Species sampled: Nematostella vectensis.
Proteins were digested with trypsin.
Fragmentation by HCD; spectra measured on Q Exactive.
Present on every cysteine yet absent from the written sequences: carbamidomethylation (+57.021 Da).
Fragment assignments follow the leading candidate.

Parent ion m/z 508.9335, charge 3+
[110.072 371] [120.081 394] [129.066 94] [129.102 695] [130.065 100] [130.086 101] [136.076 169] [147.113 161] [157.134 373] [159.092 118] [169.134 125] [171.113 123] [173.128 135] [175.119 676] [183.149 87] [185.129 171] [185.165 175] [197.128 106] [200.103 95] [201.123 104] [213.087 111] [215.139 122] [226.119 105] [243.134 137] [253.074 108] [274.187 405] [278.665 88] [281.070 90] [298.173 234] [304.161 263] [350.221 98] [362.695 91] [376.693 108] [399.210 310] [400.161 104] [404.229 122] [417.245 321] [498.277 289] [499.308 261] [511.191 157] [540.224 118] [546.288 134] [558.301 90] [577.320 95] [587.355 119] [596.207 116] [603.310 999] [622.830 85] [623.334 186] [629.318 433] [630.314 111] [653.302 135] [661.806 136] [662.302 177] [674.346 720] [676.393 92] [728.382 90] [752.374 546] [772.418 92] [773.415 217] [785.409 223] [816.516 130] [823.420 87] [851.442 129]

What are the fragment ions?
{"175.119": "y1+ +R", "304.161": "y2+ +E", "417.245": "y3+ +I", "546.288": "y4+ +E", "603.310": "y5+ +G", "674.346": "y6+ +A", "773.415": "y7+ +V", "350.221": "b3+ +VLH", "623.334": "b5+ +CL", "752.374": "b6+ +E", "376.693": "b6++", "851.442": "b7+ +V", "185.165": "a2+", "540.224": "int. HCLE", "110.072": "Imm-H"}

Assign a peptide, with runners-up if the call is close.
VLHCLEVAGEIER - firm

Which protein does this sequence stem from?
Biliverdin reductase catalytic domain-containing protein (NEMVEDRAFT_v1g220734, A7T143), residues 216 to 228.

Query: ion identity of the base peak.
m/z 603.310 represents y5+, namely the last 5 residues (GEIER), charge 1+.

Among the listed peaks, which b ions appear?
b3, b5, b6 and b7.

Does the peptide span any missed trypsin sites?
None were missed.